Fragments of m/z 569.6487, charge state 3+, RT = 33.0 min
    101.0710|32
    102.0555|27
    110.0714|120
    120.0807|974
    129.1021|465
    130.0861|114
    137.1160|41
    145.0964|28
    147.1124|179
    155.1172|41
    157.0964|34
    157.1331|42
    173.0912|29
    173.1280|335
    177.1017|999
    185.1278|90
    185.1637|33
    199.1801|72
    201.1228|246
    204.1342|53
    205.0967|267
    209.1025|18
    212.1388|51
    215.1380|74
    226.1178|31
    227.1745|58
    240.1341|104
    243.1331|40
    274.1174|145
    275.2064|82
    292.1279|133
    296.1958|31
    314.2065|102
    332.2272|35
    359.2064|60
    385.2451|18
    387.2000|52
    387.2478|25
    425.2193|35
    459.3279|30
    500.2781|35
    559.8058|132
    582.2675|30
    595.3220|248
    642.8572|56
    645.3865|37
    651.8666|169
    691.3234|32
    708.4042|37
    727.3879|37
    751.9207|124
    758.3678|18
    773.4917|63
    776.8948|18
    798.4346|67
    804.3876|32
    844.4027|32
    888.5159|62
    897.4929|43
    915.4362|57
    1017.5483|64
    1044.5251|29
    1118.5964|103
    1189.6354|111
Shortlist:
1. GFSLLATEDKE[+57.0215]ALKK | 0.85
Theoretical neutral mass: 1705.9251 Da; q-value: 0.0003; From protein: Poly [ADP-ribose] polymerase 1 (PARP1, P09874); Taxon: Homo sapiens; Precursor neutral mass: 1705.924 Da; Stretches of unproven order: G1-F2, A12-L13
Labelled peaks:
* 102.06 = imm E
* 120.08 = imm F
* 129.10 = y1-H2O
* 130.09 = y1-NH3
* 145.10 = int(AT-CO)
* 147.11 = y1
* 157.13 = int(LA-CO)
* 173.09 = int(AT)
* 173.13 = int(SL-CO)
* 177.10 = a2
* 185.13 = int(LA)
* 199.18 = int(LL-CO)
* 201.12 = int(SL)
* 205.10 = b2
* 227.17 = int(LL)
* 274.12 = b3-H2O
* 275.21 = y2
* 292.13 = b3
* 296.20 = int(SLL-H2O)
* 314.21 = int(SLL)
* 385.25 = int(SLLA)
* 387.20 = b4-H2O
* 387.25 = y6 2+
* 459.33 = y4
* 500.28 = b5-H2O
* 559.81 = y9 2+
* 595.32 = y10 2+
* 642.86 = y11-H2O 2+
* 645.39 = y5
* 651.87 = y11 2+
* 708.40 = y12 2+
* 751.92 = y13 2+
* 773.49 = y6
* 888.52 = y7
* 1017.55 = y8
* 1044.53 = b10-H2O
* 1118.60 = y9
* 1189.64 = y10

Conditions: Sampled organism(s): Homo sapiens. SILAC-labelled 293T nuclear extract; pull-down with biotinylated H2A or H2AK119ub1 mononucleosomes on streptavidin beads; light and heavy eluates combined, in-gel digested; nano-LC-MS/MS on Easy nLC 1000 with Q Exactive. Experimental condition: strain: HEK293T; material: nuclear extract pull-down; extract: mononucleosome pull-down, in-gel digest; bait: H2AK119ub1 mononucleosome and unmodified H2A mononucleosome mixed. The proteins underwent trypsin digestion. Tandem mass spectra were obtained on Q Exactive by means of HCD fragmentation.